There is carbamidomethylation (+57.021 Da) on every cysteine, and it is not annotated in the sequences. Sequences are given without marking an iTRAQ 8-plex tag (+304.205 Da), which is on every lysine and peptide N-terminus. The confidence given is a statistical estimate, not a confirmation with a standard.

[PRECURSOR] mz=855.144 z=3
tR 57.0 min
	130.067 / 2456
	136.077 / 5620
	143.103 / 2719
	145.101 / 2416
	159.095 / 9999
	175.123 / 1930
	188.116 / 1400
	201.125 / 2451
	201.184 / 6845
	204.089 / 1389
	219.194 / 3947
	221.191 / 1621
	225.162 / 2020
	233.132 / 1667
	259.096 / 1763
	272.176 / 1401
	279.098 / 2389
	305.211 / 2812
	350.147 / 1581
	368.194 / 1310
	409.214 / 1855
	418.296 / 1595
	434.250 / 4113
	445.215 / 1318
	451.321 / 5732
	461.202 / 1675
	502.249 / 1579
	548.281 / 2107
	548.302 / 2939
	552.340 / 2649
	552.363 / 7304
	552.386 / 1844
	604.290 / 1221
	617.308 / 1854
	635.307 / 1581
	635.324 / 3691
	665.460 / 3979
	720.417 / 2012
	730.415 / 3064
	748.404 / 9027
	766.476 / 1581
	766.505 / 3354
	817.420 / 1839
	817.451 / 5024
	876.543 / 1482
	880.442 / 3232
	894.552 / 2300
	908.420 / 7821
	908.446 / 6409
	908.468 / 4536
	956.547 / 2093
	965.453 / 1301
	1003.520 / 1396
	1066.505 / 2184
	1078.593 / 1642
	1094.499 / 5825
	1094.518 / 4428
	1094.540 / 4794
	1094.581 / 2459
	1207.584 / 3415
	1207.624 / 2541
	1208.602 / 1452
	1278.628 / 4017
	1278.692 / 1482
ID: ENSLCWIAYDLQTLTK
Assignment confidence: almost certain
Modifications: only the fixed ones
Calculated monoisotopic mass: 2562.3613 Da
Bond coverage: 13 of 15
Ion assignments:
mz,ion
159.095,W immonium
748.404,b4
552.363,y2
908.446,b5
451.321,y1
136.077,Y immonium
908.468,y12 2+
1094.518,b6
434.250,b1
1278.628,b8
665.460,y3
635.324,b3
766.505,y4
880.442,a5
730.415,b4-H2O
548.302,b2
305.211,intact tag
1207.624,b7
279.098,YD internal
894.552,y5
720.417,a4
617.308,b3-H2O
876.543,y5-H2O

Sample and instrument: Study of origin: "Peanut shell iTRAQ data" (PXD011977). Derived from Arachis hypogaea. Sample details: run type: fraction series; material: shell; extract: high-pH reversed-phase peptide fraction; itraq channels: mixed treatment conditions. Digestion protease: trypsin. Note that the instrument was TripleTOF 5600.